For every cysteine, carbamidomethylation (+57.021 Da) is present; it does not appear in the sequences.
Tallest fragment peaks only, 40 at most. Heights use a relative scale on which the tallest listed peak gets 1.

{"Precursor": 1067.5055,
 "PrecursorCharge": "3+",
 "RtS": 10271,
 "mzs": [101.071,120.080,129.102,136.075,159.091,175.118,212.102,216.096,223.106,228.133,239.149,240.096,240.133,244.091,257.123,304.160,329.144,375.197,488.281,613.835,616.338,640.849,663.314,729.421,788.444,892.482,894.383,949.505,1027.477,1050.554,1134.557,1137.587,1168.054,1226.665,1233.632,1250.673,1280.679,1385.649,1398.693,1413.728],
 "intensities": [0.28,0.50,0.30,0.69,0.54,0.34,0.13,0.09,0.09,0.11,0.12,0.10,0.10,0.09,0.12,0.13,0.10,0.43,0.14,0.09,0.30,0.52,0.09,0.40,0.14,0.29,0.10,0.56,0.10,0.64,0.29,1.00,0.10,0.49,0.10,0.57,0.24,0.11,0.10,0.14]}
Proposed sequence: QKFFEEAFQQDMEQYLSTGYLQIAER picked at isotope +1 [90%]
Chemical formula: C144H211N35O46S | Bonds covered: 13 of 25 | Protein: Dysbindin (DTNBP1, Q96EV8) | Protein positions: 196-221 | Species: Homo sapiens | Precursor neutral mass: 3199.495 Da (M+1 peak) | Stretches of unproven order: Q1-F8, Q9-Q14
Identified fragments: {"175.118": "y1", "304.160": "y2", "375.197": "y3", "488.281": "y4", "616.338": "y5", "729.421": "y6", "892.482": "y7", "949.505": "y8", "1050.554": "y9", "1137.587": "y10", "1250.673": "y11", "1413.728": "y12", "1027.477": "b8", "1233.632": "y11-NH3", "239.149": "b2-H2O", "240.133": "b2-NH3", "120.080": "b2-H2O++", "663.314": "b5-NH3", "101.071": "a1", "216.096": "int QD-CO", "244.091": "int QD", "257.123": "int QQ", "136.075": "immonium Y"}

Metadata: The biological material was derived from Homo sapiens. Recorded for this sample: method: strong cation exchange fractionation; extract: strong cation exchange peptide fraction; fraction: SCX fraction X. The proteins underwent trypsin digestion. Precursors were fragmented using HCD.